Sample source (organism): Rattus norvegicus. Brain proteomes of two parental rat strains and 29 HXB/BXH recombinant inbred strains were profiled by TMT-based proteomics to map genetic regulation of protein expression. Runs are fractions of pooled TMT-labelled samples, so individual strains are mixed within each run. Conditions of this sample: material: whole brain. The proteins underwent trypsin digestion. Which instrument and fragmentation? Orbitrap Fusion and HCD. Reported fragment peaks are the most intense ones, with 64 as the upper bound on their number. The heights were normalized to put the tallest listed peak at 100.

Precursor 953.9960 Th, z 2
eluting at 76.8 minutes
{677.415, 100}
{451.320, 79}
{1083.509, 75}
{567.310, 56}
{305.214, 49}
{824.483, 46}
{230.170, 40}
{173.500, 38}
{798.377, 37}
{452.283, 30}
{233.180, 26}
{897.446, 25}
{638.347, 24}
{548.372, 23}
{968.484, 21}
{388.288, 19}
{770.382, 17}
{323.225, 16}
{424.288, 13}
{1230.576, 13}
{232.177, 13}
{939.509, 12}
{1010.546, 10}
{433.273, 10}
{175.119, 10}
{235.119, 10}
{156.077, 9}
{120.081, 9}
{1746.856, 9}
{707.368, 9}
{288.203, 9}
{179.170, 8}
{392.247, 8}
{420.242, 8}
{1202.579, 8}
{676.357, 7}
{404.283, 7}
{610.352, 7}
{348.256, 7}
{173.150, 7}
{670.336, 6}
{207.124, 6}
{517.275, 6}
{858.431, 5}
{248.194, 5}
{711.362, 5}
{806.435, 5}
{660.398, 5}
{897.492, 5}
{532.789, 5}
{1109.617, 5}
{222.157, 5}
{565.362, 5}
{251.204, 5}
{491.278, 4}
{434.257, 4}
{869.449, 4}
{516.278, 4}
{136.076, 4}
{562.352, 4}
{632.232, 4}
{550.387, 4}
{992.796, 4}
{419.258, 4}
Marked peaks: 451.320 y(1)+ +K[TMTpro], 677.415 y(3)+ +PE, 824.483 y(4)+ +F, 939.509 y(5)+ +D, 1010.546 y(6)+ +A, 1109.617 y(7)+ +V, 452.283 b(1)+ +[TMTpro]-F, 567.310 b(2)+ +D, 638.347 b(3)+ +A, 798.377 b(4)+ +C[Carbamidomethyl], 897.446 b(5)+ +V, 968.484 b(6)+ +A, 1083.509 b(7)+ +D, 1230.576 b(8)+ +F, 562.352 y(2)-H2O+, 424.288 a(1)+, 610.352 a(3)+, 770.382 a(4)+, 869.449 a(5)+, 1202.579 a(8)+, 120.081 imm F, 305.214 cleaved tag
Peptide call: [TMTpro]-FDAC[Carbamidomethyl]VADFPEK[TMTpro] (confidence 0.99)
Molecular formula: C74[13C]14H133N15[15N]4O25S
Monoisotopic mass: 1905.9792 Da
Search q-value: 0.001
From protein: Sorting nexin-17 (Snx17, Q6AYS6)
Species: Rattus norvegicus
Observed mass: 1905.977 Da
Residues the ladder does not order: P9-E10